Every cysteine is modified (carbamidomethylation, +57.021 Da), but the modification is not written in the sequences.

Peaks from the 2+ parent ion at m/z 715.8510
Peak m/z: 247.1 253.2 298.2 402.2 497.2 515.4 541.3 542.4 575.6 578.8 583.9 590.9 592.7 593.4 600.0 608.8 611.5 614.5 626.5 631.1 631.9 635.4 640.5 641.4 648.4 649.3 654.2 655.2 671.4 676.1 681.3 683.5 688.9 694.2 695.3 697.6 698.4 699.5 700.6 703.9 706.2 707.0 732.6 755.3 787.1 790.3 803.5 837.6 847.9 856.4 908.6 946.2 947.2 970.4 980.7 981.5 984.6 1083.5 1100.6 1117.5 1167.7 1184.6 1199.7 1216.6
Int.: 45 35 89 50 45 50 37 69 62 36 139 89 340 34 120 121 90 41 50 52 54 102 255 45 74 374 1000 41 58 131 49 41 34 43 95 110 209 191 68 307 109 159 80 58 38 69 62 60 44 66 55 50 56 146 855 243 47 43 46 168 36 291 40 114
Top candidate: TIVFNTNHQELD
Posterior probability: 0.99
Close rivals: none
Calculated monoisotopic mass: 1429.6838 Da
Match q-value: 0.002
Measured neutral mass: 1429.687 Da
Peptide ends: one end was not made by the enzyme
Stretches of unproven order: T1-I2, N7-E10
Interpreted peaks: b11++ = 649.3; b10++ = 592.7; b10 = 1184.6; y9 = 1117.5; p-H2O++ = 707.0; y8 = 970.4; y10++ = 608.8; y10-H2O++ = 600.0; y10 = 1216.6; a6 = 648.4; y7 = 856.4; y6 = 755.3; y2 = 247.1; b10-NH3 = 1167.7

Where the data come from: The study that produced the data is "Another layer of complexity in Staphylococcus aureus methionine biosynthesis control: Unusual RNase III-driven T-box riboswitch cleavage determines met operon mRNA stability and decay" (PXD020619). The sample is from Staphylococcus aureus subsp. aureus str. Newman. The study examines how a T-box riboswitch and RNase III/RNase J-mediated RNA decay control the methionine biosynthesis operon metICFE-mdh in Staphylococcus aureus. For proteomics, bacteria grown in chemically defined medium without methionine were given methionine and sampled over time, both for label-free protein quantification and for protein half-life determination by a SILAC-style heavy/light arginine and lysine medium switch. Protease used: trypsin. The experiment used CID for fragmentation. Fragments were measured at unit resolution, so match them within 0.5 m/z.